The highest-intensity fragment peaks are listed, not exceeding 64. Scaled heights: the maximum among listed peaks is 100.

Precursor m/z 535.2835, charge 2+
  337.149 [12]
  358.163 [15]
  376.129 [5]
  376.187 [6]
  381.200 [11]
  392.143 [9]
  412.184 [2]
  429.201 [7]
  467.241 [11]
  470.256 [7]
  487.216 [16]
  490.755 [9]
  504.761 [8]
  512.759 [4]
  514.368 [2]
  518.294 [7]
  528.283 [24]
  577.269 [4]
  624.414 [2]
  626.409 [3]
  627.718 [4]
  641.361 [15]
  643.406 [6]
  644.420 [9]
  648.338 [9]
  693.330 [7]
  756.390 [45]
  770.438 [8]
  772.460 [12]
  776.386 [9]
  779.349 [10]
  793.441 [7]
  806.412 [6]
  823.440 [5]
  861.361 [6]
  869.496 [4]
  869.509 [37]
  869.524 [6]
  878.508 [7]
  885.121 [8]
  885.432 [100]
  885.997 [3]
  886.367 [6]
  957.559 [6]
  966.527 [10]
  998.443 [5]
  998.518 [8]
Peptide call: AIEDLFFSK (confidence 99%)
Elemental formula: C51H76N10O15
Monoisotopic mass: 1068.5492 Da
Mass error: +3.1 ppm
Explained intensity: 44%
Protein match: Uncharacterized protein (CHLRE_02g119550v5, A0A2K3E3K1)
Protein positions: 18-26
Residues the ladder does not order: F6-K9
Fragment ions: {"internal-IED": 358.16, "internal-DLF": 376.19, "b4": 429.20, "y8-H2O^2": 490.76, "y4": 528.28, "y5": 641.36, "y6": 756.39, "y7": 885.43, "y8": 998.52}

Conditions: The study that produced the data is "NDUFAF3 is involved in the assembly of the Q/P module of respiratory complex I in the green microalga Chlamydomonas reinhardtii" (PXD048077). The origin of the sample is Chlamydomonas reinhardtii. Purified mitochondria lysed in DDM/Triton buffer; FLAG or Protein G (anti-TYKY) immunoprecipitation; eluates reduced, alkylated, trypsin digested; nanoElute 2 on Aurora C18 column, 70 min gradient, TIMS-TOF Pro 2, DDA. Recorded for this sample: material: purified mitochondria; extract: immunoprecipitation eluate. Proteins were digested with trypsin. The data come from Q Exactive.